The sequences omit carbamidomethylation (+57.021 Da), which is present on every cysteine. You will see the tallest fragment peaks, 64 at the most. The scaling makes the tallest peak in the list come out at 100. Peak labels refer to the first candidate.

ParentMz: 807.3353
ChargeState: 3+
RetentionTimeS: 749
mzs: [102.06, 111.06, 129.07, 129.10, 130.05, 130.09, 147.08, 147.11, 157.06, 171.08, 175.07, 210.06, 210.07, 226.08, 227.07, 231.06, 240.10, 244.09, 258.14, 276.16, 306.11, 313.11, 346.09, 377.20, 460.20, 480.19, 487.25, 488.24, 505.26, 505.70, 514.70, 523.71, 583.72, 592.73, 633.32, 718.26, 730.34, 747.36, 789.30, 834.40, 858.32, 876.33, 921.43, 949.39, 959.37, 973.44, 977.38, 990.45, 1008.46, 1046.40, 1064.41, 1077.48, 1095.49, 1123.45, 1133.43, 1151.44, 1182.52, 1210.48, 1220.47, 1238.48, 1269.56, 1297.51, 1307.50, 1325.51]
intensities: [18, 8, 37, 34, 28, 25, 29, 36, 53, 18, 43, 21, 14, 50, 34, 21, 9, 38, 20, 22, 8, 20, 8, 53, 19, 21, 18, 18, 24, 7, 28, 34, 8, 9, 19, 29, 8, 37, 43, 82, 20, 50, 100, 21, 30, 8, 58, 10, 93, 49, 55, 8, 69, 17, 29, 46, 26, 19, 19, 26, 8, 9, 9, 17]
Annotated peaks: 921.43 -> y8 | 1008.46 -> y9 | 834.40 -> y7 | 1095.49 -> y10 | 977.38 -> b9 | 1064.41 -> b10 | 157.06 -> internal-SS-H2O | 377.20 -> y3 | 876.33 -> b8 | 1046.40 -> b10-H2O | 1151.44 -> b11 | 789.30 -> b7 | 175.07 -> internal-SS | 747.36 -> y6 | 147.11 -> y1 | 227.07 -> b2-H2O | 523.71 -> b10-H2O++ | 129.10 -> y1-H2O | 959.37 -> b9-H2O | 147.08 -> internal-SS-CO | 1133.43 -> b11-H2O | 718.26 -> b6 | 130.05 -> b1 | 1238.48 -> b12 | 1182.52 -> y11 | 130.09 -> y1-NH3 | 505.26 -> y4 | 276.16 -> y2 | 480.19 -> b9-H2O++ | 231.06 -> internal-DD | 949.39 -> a9 | 258.14 -> y2-H2O | 858.32 -> b8-H2O | 633.32 -> y5 | 1210.48 -> a12 | 1220.47 -> b12-H2O | 487.25 -> y4-H2O | 102.06 -> a1 | 488.24 -> y4-NH3 | 1123.45 -> a11 | 1325.51 -> b13 | 990.45 -> y9-H2O | 1307.50 -> b13-H2O | 1297.51 -> a13 | 730.34 -> y6-NH3 | 1269.56 -> y12 | 346.09 -> internal-DDD | 1077.48 -> y10-H2O | 973.44 -> y19++
Best match: [+42.0106]-SDDDSRASTSSSSSSSSNQQTEK
Certainty: 99%
Runners-up: -
Mods: acetylation on the N-terminus
Elemental formula: C89H146N30O49
Theoretical neutral mass: 2418.9855 Da
Precursor error: -0.6 ppm
Organism: Homo sapiens
Order taken from the database: S5-R6

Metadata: The biological source of the sample is Homo sapiens. The protease used was trypsin. The method of fragmentation was HCD.